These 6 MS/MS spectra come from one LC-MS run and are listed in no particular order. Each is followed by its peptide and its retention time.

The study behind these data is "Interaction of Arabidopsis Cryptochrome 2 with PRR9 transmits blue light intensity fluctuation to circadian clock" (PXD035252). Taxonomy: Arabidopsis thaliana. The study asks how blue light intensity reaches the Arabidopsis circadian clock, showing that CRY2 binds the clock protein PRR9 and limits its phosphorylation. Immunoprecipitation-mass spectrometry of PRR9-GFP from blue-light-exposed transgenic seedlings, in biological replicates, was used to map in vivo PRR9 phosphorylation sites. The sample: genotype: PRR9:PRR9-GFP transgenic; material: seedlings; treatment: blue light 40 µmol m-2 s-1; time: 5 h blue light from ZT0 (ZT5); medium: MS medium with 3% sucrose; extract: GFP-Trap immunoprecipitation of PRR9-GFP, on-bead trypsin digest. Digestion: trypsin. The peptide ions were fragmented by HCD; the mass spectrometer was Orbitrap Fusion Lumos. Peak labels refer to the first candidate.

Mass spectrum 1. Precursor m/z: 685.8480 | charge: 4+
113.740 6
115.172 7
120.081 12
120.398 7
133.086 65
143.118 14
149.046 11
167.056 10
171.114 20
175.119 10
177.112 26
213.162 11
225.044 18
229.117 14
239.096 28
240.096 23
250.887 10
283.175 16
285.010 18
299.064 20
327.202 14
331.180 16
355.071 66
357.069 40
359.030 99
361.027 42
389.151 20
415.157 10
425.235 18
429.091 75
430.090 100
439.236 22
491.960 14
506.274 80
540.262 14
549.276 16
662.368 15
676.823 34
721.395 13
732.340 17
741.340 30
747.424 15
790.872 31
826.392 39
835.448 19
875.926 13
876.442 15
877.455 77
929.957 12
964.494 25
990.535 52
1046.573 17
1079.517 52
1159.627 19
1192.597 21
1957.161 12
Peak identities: 175.12 = y1 +R; 506.27 = y4 +PSF; 721.40 = y6 +SK; 835.45 = y7 +N; 964.49 = y8 +E; 1079.52 = y9 +D; 540.26 = y9++; 1192.60 = y10 +I; 676.82 = y11++ +C(cam); 741.34 = y12++ +E; 790.87 = y13++ +V; 826.39 = y14++ +A; 875.93 = y15++ +V; 549.28 = b5; 662.37 = b6 +I; 877.46 = b9 +SGA; 439.24 = b9++; 990.54 = b10 +L; 732.34 = y12-H2O++; 389.15 = int. VEC(cam); 120.08 = imm(F)
Rank 1: SPNHLISGALVAVEC(cam)IDENSKPSFR, very strong, 99%
tR = 87.8 min

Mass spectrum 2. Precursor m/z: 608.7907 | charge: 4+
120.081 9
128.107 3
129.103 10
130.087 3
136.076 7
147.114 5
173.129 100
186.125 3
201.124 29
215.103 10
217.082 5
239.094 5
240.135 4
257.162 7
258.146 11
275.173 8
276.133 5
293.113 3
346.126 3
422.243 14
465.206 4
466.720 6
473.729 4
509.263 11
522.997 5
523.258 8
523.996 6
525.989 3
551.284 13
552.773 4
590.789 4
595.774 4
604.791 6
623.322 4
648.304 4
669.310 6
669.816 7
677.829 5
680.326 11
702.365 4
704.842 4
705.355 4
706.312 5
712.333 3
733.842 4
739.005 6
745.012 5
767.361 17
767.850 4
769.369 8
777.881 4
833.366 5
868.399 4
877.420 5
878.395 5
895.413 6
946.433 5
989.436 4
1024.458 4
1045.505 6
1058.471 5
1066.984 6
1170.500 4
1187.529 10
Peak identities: 147.11 = y1 +K; 275.17 = y2 +Q; 422.24 = y3 +F; 551.28 = y4 +E; 680.33 = y5 +E; 767.36 = y6 +S; 895.41 = y7 +Q; 1024.46 = y8 +E; 1187.53 = y9 +Y; 1066.98 = y17++; 201.12 = b2 +SL; 623.32 = b11++; 704.84 = b12++ +Y; 769.37 = b13++ +E; 129.10 = y1-H2O; 130.09 = y1-NH3; 257.16 = y2-H2O; 258.15 = y2-NH3; 877.42 = y7-H2O; 878.40 = y7-NH3; 1170.50 = y9-NH3; 1058.47 = y17-NH3++; 868.40 = b15-NH3++; 173.13 = a2; 186.13 = int. GK; 215.10 = int. VD; 217.08 = int. SE; 276.13 = int. FQ; 293.11 = int. YE; 346.13 = int. SEE; 120.08 = imm(F); 136.08 = imm(Y)
Rank 1: SLVDEGKHEHIYEQSEEFQK, very strong, 99%
tR = 49.7 min

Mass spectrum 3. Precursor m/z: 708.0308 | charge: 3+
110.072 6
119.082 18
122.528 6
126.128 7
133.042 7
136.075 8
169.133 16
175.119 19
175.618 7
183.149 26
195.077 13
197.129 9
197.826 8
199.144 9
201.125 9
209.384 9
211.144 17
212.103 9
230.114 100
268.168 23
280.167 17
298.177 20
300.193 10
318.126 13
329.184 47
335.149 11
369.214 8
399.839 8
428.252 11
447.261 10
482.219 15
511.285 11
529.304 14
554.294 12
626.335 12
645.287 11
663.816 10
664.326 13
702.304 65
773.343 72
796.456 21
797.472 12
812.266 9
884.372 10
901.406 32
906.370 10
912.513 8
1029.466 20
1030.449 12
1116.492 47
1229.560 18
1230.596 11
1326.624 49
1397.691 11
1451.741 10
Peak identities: 175.12 = y1 +R; 335.15 = y2 +C(cam); 482.22 = y3 +F; 645.29 = y4 +Y; 702.30 = y5 +G; 773.34 = y6 +A; 901.41 = y7 +Q; 1029.47 = y8 +Q; 1116.49 = y9 +S; 1229.56 = y10 +L; 1326.62 = y11 +P; 663.82 = y11++; 1397.69 = y12 +A; 230.11 = b2 +TQ; 329.18 = b3 +V; 428.25 = b4 +V; 529.30 = b5 +T; 796.46 = b8 +PVA; 318.13 = y2-NH3; 884.37 = y7-NH3; 212.10 = b2-H2O; 511.29 = b5-H2O; 169.13 = int. PV-CO; 183.15 = int. PL-CO; 197.13 = int. PV; 199.14 = int. VV; 201.13 = int. VT; 211.14 = int. PL; 268.17 = int. PVA; 280.17 = int. VTP-H2O; 298.18 = int. VTP; 300.19 = int. VVT; 369.21 = int. TPVA; 554.29 = int. PLSQQ; 133.04 = imm(C(cam)); 136.08 = imm(Y)
Rank 1: TQVVTPVAPLSQQAGYFC(cam)R, very strong, 99%
tR = 80.8 min

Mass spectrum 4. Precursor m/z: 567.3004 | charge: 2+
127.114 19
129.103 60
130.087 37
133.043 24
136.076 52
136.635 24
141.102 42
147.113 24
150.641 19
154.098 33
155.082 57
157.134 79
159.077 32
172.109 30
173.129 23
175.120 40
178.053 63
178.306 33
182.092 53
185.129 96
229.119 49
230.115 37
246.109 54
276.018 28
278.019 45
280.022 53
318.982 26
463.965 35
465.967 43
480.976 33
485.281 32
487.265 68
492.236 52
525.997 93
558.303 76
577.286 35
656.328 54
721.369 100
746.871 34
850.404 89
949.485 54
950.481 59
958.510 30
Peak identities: 175.12 = y1 +R; 487.27 = y4 +PSQ; 558.30 = y5 +A; 721.37 = y6 +Y; 850.40 = y7 +E; 949.49 = y8 +V; 185.13 = b2 +AI; 157.13 = a2; 136.08 = imm(Y); 950.48 = y8 13C
Rank 1: AIVEYAPSQR, very strong, 99%
tR = 42.2 min

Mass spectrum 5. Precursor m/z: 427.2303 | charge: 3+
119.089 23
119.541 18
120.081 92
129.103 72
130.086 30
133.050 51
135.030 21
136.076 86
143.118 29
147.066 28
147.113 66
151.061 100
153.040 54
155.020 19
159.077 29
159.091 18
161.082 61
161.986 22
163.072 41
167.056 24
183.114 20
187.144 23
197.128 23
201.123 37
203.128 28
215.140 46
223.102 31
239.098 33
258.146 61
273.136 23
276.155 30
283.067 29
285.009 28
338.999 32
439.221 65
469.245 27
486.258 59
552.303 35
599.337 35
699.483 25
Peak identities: 147.11 = y1 +K; 276.16 = y2 +E; 439.22 = y3 +Y; 552.30 = y4 +I; 258.15 = b2 +KE; 486.26 = b4 +DL; 599.34 = b5 +I; 129.10 = y1-H2O; 130.09 = y1-NH3; 136.08 = imm(Y)
Rank 1: KEDLIEIYEK, very strong, 99%
tR = 62.8 min

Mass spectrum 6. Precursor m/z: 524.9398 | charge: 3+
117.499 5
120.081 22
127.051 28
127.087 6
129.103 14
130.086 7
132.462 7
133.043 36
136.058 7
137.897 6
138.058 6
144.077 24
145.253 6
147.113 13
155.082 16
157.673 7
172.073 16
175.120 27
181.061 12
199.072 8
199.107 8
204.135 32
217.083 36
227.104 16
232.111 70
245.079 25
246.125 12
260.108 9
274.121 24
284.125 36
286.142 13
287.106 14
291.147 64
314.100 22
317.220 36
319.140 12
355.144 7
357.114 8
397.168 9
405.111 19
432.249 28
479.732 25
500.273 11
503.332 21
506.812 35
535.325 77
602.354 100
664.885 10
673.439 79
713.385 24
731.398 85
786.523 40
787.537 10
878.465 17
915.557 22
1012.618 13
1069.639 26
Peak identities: 175.12 = y1 +R; 503.33 = y4 +SLK; 673.44 = y6 +GL; 786.52 = y7 +L; 915.56 = y8 +E; 1012.62 = y9 +P; 506.81 = y9++; 1069.64 = y10 +G; 535.33 = y10++; 245.08 = b2 +DE; 405.11 = b3 +C(cam); 217.08 = a2; 284.13 = int. GPE; 133.04 = imm(C(cam))
Rank 1: DEC(cam)VGPELGLSLKR, very strong, 99%
tR = 69.3 min